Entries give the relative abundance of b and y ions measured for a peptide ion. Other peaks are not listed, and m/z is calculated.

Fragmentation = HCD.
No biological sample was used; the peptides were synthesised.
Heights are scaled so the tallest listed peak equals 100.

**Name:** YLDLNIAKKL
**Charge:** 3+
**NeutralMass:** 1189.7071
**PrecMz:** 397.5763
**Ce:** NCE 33
# m/z,Int. [%],assignment
132.102,28.0,y1
260.197,100.0,y2
277.155,24.0,b2
286.710,4.0,y5^2
343.732,8.0,y6^2
388.292,50.0,y3
392.182,52.0,b3
400.274,12.0,y7^2
457.787,14.0,y8^2
459.329,84.0,y4
572.413,36.0,y5
686.456,60.0,y6
799.540,14.0,y7
914.567,22.0,y8
END

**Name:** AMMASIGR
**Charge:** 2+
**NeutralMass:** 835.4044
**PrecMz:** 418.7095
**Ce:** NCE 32
# m/z,Int. [%],assignment
175.119,12.0,y1
203.085,31.0,b2
232.140,5.0,y2
334.125,4.0,b3
345.224,6.0,y3
432.257,38.0,y4
503.294,73.0,y5
634.334,100.0,y6
765.375,4.0,y7
END

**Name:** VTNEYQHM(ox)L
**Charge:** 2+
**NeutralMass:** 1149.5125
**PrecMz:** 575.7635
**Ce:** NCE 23
# m/z,Int. [%],assignment
201.123,54.0,b2
279.137,6.0,y2
315.166,6.0,b3
416.196,31.0,y3
436.698,2.0,b7^2
444.209,19.0,b4
475.705,34.0,y7^2
510.216,12.0,b8^2
526.229,51.0,y8^2
544.255,30.0,y4
607.272,7.0,b5
707.318,51.0,y5
735.331,5.0,b6
836.361,26.0,y6
872.390,3.0,b7
950.404,100.0,y7
1019.425,1.0,b8
1051.451,28.0,y8
END

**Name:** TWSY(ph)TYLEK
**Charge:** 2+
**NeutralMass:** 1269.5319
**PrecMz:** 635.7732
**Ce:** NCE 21
# m/z,Int. [%],assignment
147.113,4.0,y1
276.155,4.0,y2
288.134,53.0,b2
389.239,1.0,y3
492.210,2.0,y7^2
552.303,2.0,y4
585.249,14.0,y8^2
653.350,4.0,y5
896.380,8.0,y6
983.412,100.0,y7
1124.434,2.0,b8
1169.491,1.0,y8
END

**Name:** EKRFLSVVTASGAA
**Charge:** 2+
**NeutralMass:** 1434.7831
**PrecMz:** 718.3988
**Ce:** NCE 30
# m/z,Int. [%],assignment
161.092,32.3,y2
218.114,12.9,y3
305.146,41.9,y4
376.183,22.6,y5
477.230,22.6,y6
480.287,29.0,b8^2
530.811,41.9,b9^2
566.330,58.1,b10^2
609.846,51.6,b11^2
638.356,54.8,b12^2
673.875,77.4,b13^2
674.398,45.2,b5
860.499,35.5,b7
959.567,100.0,b8
1060.615,29.0,b9
1131.652,51.6,b10
1218.684,12.9,b11
1275.706,29.0,b12
END

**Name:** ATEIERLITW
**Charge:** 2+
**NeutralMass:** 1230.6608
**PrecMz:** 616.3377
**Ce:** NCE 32
# m/z,Int. [%],assignment
173.092,16.0,b2
205.097,73.0,y1
302.135,13.0,b3
306.145,100.0,y2
688.414,13.0,y5
700.362,28.0,b6
813.446,37.0,b7
817.457,48.0,y6
926.531,85.0,b8
930.541,62.0,y7
1027.578,34.0,b9
1059.583,48.0,y8
END

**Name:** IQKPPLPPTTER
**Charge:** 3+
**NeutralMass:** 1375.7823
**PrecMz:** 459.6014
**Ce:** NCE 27
# m/z,Int. [%],assignment
175.119,3.0,y1
242.150,11.0,b2
282.679,8.0,b5^2
302.158,8.0,y5^2
339.221,6.0,b6^2
350.685,100.0,y6^2
370.245,2.0,b3
387.747,5.0,b7^2
405.209,1.0,y3
467.298,4.0,b4
504.280,26.0,y9^2
506.257,5.0,y4
564.350,5.0,b5
568.327,21.0,y10^2
603.310,53.0,y5
632.356,4.0,y11^2
677.434,16.0,b6
700.362,37.0,y6
910.499,4.0,y8
1007.552,5.0,y9
END

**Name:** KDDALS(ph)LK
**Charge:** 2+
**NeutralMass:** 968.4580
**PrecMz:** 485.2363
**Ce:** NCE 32
# m/z,Int. [%],assignment
147.113,100.0,y1
244.129,17.9,b2
260.197,26.8,y2
359.156,19.6,b3
412.184,3.6,b7^2
430.193,8.9,b4
543.277,12.5,b5
841.370,16.1,y7
END

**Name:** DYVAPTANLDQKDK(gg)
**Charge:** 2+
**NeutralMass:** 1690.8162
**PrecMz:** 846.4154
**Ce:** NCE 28
# m/z,Int. [%],assignment
261.156,8.0,y1
279.098,53.0,b2
376.183,4.0,y2
378.166,62.0,b3
449.203,17.0,b4
504.278,7.0,y3
622.318,77.0,y10^2
632.336,10.0,y4
657.836,41.0,y11^2
707.370,5.0,y12^2
718.341,3.0,b7
747.363,13.0,y5
788.902,2.0,y13^2
860.447,8.0,y6
974.490,19.0,y7
1045.527,13.0,y8
1146.575,8.0,y9
1243.628,100.0,y10
1314.665,25.0,y11
1413.733,2.0,y12
1431.675,2.0,b13
END

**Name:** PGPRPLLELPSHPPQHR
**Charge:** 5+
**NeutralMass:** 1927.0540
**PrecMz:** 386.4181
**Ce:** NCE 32
# m/z,Int. [%],assignment
155.081,5.0,b2
175.119,18.0,y1
204.621,2.0,b4^2
253.148,4.0,b5^2
269.148,7.0,y4^2
309.690,21.0,b6^2
312.178,8.0,y2
317.675,27.0,y5^2
319.167,7.0,y8^3
366.232,17.0,b7^2
386.204,22.0,y6^2
408.235,7.0,b4
429.720,6.0,y7^2
430.753,11.0,b8^2
440.236,4.0,y3
478.246,19.0,y8^2
534.789,2.0,y9^2
537.289,29.0,y4
618.372,30.0,b6
634.342,100.0,y5
731.456,24.0,b7
771.401,3.0,y6
858.433,3.0,y7
860.499,16.0,b8
973.583,3.0,b9
END

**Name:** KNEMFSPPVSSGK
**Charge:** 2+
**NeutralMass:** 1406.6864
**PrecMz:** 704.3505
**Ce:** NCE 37
# m/z,Int. [%],assignment
147.113,7.0,y1
204.134,15.0,y2
243.145,7.0,b2
291.166,13.0,y3
372.188,6.0,b3
378.198,30.0,y4
477.267,3.0,y5
503.228,2.0,b4
574.320,21.0,y6
650.297,3.0,b5
671.372,100.0,y7
737.329,10.0,b6
758.404,27.0,y8
905.473,12.0,y9
1030.503,2.0,b9
1036.513,6.0,y10
1165.556,4.0,y11
1279.599,3.0,y12
END

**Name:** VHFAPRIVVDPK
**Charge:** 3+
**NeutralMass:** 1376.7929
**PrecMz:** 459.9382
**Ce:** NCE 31
# m/z,Int. [%],assignment
147.113,12.0,y1
237.135,45.0,b2
244.166,100.0,y2
384.203,10.0,b3
411.243,2.0,b7^2
455.240,3.0,b4
460.777,4.0,b8^2
567.825,17.0,b10^2
571.340,4.0,y10^2
826.515,1.0,y7
END